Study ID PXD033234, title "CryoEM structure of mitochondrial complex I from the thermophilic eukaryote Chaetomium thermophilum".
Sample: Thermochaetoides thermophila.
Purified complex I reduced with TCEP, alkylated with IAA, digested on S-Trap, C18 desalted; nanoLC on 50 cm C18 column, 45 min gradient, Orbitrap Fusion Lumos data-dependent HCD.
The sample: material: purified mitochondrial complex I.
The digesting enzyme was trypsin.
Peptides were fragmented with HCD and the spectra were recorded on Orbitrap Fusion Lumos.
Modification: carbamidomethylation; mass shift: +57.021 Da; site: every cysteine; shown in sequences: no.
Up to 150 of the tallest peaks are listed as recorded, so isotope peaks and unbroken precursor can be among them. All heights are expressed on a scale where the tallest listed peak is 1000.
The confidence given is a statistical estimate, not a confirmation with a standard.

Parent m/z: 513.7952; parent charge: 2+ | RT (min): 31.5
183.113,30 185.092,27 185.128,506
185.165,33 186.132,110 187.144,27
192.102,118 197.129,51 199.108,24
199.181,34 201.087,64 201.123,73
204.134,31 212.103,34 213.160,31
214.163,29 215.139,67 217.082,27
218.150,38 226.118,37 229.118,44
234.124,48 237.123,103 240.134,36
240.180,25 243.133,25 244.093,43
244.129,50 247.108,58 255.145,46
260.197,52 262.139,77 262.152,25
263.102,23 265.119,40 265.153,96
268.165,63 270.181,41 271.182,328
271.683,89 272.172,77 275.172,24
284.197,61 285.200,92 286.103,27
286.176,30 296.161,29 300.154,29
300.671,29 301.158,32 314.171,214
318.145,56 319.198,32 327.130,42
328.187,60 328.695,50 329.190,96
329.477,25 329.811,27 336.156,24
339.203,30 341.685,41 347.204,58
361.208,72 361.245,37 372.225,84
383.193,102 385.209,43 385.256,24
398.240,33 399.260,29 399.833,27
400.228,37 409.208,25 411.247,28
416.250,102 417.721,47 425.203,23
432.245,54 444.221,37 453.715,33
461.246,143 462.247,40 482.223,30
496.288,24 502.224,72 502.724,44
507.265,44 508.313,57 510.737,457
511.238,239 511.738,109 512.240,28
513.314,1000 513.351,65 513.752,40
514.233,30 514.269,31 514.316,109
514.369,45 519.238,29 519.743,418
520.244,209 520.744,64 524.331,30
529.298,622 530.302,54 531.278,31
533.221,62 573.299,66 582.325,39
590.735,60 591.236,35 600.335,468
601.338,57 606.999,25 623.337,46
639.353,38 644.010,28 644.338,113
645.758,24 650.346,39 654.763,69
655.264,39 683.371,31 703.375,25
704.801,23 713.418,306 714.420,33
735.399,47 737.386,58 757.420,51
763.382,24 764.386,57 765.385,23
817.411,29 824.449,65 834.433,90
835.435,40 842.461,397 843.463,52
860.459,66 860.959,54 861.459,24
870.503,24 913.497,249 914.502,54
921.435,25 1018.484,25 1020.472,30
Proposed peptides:
1) LAEIAPAVDK	confident, 99%
Formula: C46H79N11O15
Calculated monoisotopic mass: 1025.5757 Da
Precursor error: +0.1 ppm
Intensity explained: 33%
Bonds covered: 8 of 9
Precursor neutral mass: 1025.576 Da
Residues the ladder does not order: D9-K10
Fragment assignments: 262.139 [y2], 361.208 [y3], 432.245 [y4], 529.298 [y5], 265.153 [y5 2+], 600.335 [y6], 300.671 [y6 2+], 713.418 [y7], 842.461 [y8], 913.497 [y9], 185.128 [b2], 314.171 [b3], 244.129 [y2-H2O], 582.325 [y6-H2O], 824.449 [y8-H2O], 296.161 [b3-H2O], 286.176 [a3], 240.134 [internal APA], 268.165 [internal PAV], 339.203 [internal APAV], 383.193 [internal PAVD], 385.209 [internal AEIA], 186.132 [b2 iso1], 530.302 [y5 iso1], 601.338 [y6 iso1], 714.420 [y7 iso1], 843.463 [y8 iso1], 914.502 [y9 iso1]